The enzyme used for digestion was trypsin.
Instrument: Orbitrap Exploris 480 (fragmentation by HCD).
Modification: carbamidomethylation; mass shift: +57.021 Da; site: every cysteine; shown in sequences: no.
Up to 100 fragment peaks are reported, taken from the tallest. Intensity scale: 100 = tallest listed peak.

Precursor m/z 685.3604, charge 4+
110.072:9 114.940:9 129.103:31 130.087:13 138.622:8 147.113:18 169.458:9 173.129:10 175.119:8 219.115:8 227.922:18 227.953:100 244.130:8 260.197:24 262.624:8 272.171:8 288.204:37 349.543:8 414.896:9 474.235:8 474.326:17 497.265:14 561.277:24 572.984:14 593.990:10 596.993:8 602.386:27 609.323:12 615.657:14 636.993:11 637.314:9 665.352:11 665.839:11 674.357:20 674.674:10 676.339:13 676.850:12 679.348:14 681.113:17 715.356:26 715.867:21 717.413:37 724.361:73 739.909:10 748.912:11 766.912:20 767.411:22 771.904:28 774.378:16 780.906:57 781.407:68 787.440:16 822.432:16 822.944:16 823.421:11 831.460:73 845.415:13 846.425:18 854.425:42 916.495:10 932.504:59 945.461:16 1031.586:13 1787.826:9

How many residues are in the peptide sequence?
Residues: 26.

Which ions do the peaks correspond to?
ion	m/z
y1	147.113
y2	260.197
y4	474.326
y6	602.386
y7	717.413
y8	831.460
y9	932.504
y10	1031.586
b5	561.277
b6	674.357
b7	787.440
b14++	724.361
b15++	780.906
b16++	854.425
b19+++	674.674
y1-H2O	129.103
y1-NH3	130.087
y15-NH3++	774.378
b14-H2O++	715.356
b15-H2O++	771.904
b16-H2O++	845.415
precursor-NH3++++	681.113
internal DK	244.130
b15++ M+1	781.407

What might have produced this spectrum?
{"GM[Oxidation]DKILLSSGRDASLM[Oxidation]VTNDGATILK": "99%"}